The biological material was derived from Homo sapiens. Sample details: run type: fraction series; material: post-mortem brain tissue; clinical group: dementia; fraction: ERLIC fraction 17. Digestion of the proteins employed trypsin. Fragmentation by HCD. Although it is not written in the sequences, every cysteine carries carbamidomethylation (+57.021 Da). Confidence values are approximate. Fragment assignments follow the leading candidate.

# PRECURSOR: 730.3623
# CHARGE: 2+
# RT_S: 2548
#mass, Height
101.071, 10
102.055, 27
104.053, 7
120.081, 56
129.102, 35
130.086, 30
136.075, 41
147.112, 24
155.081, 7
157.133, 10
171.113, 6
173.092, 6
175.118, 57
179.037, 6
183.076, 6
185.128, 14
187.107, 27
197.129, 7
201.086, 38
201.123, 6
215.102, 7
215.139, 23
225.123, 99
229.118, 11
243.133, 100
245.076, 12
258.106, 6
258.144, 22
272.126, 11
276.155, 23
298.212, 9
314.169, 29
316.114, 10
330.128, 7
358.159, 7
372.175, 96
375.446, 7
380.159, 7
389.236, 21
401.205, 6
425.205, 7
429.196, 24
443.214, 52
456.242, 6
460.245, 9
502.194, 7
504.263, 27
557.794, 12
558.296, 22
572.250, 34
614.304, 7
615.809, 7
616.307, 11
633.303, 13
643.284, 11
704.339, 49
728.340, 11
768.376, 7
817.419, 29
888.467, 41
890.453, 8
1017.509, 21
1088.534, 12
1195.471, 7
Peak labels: b2 243.13, b2-H2O 225.12, b3 372.18, b4 443.21, y6 704.34, y8 888.47, internal EA 201.09, y1-H2O 129.10, b5 572.25, y1-NH3 130.09, internal LEA 314.17, y7 817.42, a1 102.06, y4 504.26, y1 147.11, internal LAED 429.20, y2 276.16, a2 215.14, y2-H2O 258.14, y3 389.24, y9 1017.51, internal AL 185.13, y5 633.30, y10 1088.53, internal ED 245.08, b6 643.28, internal DI 229.12, internal AED 316.11, internal AL-CO 157.13, internal EDI 358.16, b4-H2O 425.21, internal EAE 330.13, internal EA-CO 173.09, internal DI-CO 201.12, internal EA-H2O 183.08
Top candidate: [Acetyl]-SLEAEALAEDIEK, 99%
Modifications: acetylation on the N-terminus
Mass error: +0.7 ppm
Backbone bonds with an ion: 11 of 12
Protein: SLIT-ROBO Rho GTPase-activating protein 3 (SRGAP3, O43295)
Residues the ladder does not order: S1-L2